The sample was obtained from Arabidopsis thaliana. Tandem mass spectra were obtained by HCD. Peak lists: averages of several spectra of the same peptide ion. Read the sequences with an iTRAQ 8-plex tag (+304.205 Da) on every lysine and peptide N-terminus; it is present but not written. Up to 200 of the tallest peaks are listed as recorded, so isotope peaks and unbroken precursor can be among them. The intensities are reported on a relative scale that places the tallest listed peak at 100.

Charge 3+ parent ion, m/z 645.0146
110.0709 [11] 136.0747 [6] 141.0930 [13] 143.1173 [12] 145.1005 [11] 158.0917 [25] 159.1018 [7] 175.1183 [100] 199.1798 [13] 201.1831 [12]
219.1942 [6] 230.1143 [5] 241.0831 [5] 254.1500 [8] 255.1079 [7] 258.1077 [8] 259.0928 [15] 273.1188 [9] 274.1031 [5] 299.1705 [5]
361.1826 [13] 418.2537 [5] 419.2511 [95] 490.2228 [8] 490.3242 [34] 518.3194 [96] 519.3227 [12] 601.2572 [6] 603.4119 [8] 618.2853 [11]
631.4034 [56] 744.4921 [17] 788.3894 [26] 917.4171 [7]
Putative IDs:
- NVIIANSEGIQEADR (99%)
Modifications: only the fixed ones; Intensity explained: 81%; Bond coverage: 10 of 14; Organism: Arabidopsis thaliana
Assignments: 158.0917 -> y1-17, 175.1183 -> y1, 230.1143 -> QE-28 internal, 258.1077 -> QE internal, 273.1188 -> y2-17, 274.1031 -> SEG internal, 299.1705 -> IAN internal, 361.1826 -> y3, 419.2511 -> b1, 490.2228 -> y4, 490.3242 -> a2, 518.3194 -> b2, 519.3227 -> b2+i, 601.2572 -> y5-17, 603.4119 -> a3, 618.2853 -> y5, 631.4034 -> b3, 744.4921 -> b4, 788.3894 -> y7, 917.4171 -> y8